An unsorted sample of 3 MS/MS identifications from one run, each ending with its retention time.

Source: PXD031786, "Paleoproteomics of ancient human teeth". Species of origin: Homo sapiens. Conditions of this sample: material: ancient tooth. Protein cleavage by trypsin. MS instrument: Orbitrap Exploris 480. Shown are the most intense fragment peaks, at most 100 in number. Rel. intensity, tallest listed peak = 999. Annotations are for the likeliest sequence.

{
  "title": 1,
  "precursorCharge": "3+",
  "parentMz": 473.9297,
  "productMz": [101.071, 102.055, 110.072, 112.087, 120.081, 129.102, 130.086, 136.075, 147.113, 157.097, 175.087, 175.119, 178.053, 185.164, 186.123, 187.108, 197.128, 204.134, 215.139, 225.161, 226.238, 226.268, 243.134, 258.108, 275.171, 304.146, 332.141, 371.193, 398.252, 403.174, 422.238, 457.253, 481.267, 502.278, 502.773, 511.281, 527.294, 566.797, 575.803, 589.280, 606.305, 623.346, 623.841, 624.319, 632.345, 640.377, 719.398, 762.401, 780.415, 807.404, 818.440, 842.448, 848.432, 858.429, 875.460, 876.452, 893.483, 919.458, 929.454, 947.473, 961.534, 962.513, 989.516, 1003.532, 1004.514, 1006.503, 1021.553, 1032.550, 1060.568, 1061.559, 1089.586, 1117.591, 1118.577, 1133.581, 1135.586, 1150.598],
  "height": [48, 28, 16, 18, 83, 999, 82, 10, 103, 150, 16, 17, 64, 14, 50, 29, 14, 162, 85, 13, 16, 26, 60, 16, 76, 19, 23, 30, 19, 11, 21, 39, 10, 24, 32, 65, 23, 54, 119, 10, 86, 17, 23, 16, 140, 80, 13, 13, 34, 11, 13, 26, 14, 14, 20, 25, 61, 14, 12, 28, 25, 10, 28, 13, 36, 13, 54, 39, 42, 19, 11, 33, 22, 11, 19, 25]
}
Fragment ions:
  101.071 Q immonium
  102.055 E immonium
  112.087 R-NH3 immonium
  120.081 F immonium
  129.102 a2
  130.086 y1-NH3
  147.113 y1
  157.097 b2
  186.123 y2-H2O
  187.108 y2-NH3
  204.134 y2
  215.139 internal-LE-CO
  243.134 internal-LE
  258.108 internal-EQ
  275.171 y3
  304.146 y5-NH3 2+
  371.193 internal-LEQ
  398.252 internal-QLR
  422.238 y4
  502.773 y8-NH3 2+
  511.281 y8 2+
  527.294 internal-EQLR
  566.797 y9-H2O 2+
  575.803 y9 2+
  623.346 b6-NH3
  624.319 y5
  632.345 y10 2+
  780.415 y6
  1021.553 y8
  1133.581 y9-NH3
  1150.598 y9
Hits:
- GVLEQLRW(+15.99)FAGK: strong, 90%
RT (min): 25.8

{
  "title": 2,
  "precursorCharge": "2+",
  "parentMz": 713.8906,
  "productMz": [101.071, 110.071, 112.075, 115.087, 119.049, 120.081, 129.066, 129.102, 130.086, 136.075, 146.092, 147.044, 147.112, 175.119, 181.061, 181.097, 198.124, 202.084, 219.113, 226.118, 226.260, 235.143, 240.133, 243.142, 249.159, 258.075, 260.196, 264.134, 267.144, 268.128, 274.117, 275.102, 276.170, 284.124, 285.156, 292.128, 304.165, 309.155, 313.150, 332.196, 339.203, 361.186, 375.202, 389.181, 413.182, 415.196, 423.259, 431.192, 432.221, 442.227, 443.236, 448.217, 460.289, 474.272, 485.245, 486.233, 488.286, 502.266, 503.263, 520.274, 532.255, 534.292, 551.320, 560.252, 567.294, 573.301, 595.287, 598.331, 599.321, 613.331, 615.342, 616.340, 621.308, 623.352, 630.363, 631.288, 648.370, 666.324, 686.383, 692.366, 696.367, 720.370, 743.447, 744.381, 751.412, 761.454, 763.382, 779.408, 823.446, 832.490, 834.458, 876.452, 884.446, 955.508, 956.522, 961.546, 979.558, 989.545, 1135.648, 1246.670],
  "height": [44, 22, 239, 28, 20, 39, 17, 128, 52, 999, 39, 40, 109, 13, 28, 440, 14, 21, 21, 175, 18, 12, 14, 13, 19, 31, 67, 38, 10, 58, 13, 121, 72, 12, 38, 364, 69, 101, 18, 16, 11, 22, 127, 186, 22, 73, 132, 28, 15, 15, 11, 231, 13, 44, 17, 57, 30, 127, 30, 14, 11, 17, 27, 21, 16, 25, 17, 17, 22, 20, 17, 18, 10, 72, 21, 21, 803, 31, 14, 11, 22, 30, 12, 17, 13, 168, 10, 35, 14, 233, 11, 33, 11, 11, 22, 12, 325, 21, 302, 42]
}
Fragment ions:
  101.071 Q immonium
  120.081 F immonium
  129.102 y1-H2O
  130.086 y1-NH3
  136.075 Y immonium
  147.112 y1
  198.124 internal-PQ-CO
  219.113 internal-FA
  226.118 internal-PQ
  260.196 y2
  264.134 a2
  274.117 b2-H2O
  275.102 b2-NH3
  276.170 internal-K(+27.99)F-CO
  285.156 internal-QK(+27.99)
  292.128 b2
  304.165 internal-K(+27.99)F
  332.196 internal-FAL
  339.203 internal-LPQ
  375.202 internal-K(+27.99)FA
  389.181 internal-PQY
  423.259 y3
  431.192 b3-NH3
  432.221 internal-QK(+27.99)F
  448.217 b3
  488.286 internal-K(+27.99)FAL
  502.266 internal-LPQY
  503.263 internal-QK(+27.99)FA
  534.292 y4-NH3
  551.320 y4
  567.294 a4
  595.287 b4
  648.370 y5
  666.324 b5
  751.412 a6
  761.454 y6
  779.408 b6
  832.490 y7
  876.452 b7
  979.558 y8
  1135.648 y9
  1246.670 y10-NH3
Hits:
- YQK(+27.99)FALPQYLK: strong, 90%
RT (min): 28.5

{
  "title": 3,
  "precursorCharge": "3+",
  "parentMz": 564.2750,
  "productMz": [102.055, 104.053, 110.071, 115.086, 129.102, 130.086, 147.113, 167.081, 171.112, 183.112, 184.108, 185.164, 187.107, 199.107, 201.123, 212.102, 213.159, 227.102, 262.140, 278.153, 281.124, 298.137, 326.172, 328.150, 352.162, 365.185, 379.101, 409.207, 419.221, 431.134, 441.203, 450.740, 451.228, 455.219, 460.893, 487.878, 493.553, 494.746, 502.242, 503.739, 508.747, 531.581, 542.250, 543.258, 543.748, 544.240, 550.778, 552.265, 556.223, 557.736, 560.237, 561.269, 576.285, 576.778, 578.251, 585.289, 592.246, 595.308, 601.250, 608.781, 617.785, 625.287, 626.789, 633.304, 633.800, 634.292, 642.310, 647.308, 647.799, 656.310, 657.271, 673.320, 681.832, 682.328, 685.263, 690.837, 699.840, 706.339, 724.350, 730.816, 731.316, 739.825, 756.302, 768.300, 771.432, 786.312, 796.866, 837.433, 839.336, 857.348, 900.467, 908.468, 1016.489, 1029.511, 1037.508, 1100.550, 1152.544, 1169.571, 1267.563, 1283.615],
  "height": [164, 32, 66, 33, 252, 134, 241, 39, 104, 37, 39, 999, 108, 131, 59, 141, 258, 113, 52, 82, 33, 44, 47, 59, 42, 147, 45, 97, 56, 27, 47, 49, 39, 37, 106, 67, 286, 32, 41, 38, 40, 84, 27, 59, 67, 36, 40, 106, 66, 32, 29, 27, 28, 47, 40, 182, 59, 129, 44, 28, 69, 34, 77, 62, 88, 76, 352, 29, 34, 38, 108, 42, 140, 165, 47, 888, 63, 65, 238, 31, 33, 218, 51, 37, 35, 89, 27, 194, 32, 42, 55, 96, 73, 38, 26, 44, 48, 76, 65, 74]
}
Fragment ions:
  102.055 E immonium
  104.053 M immonium
  110.071 H immonium
  129.102 y1-H2O
  130.086 y1-NH3
  147.113 y1
  184.108 internal-PN-CO
  185.164 a2
  212.102 internal-PN
  213.159 b2
  278.153 y2
  365.185 y3
  379.101 internal-PNS(+79.97)
  450.740 y7 2+
  493.553 y12 3+
  502.242 y4
  550.778 y9 2+
  585.289 y10-H3PO4 2+
  642.310 y11-H3PO4 2+
  690.837 y12-H3PO4 2+
  730.816 y12-H2O 2+
  731.316 y12-NH3 2+
  739.825 y12 2+
  771.432 y6
  900.467 y7
  1029.511 y8
  1100.550 y9
  1169.571 y10-H3PO4
  1283.615 y11-H3PO4
Hits:
- IVPNS(+79.97)AEERLHSMK: strong, 90%
RT (min): 23.1